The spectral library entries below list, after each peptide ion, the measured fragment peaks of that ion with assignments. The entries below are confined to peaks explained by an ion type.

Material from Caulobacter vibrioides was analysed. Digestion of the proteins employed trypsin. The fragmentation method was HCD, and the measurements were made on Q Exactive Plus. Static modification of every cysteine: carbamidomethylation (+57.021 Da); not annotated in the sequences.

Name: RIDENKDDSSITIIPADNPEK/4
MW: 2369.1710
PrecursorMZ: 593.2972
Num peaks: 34
187.108 17 y3++
258.145 4 y2-H2O
276.155 6 y2
282.181 5 internal IPA
284.123 5 internal PAD
284.160 4 internal SIT-H2O
302.171 4 internal SIT
373.208 22 y3
385.217 8 b3
385.687 40 y7++
398.167 17 internal PADN
487.251 12 y4
493.730 5 b8++
514.263 5 b4
528.238 4 b9-H2O++
537.245 4 b9++
571.759 8 b10-H2O++
580.760 8 b10++
602.277 9 y5
624.265 4 internal PADNPE
628.303 12 b5
637.299 5 b11++
673.315 15 y6
678.822 32 b12-H2O++
687.827 8 b12++
735.364 10 b13-H2O++
739.370 12 b6-NH3
744.364 7 b13++
753.344 5 y7-NH3
770.366 100 y7
871.427 5 b7
883.453 5 y8
986.452 5 b8
1356.637 4 b12-H2O
P(correct): 0.90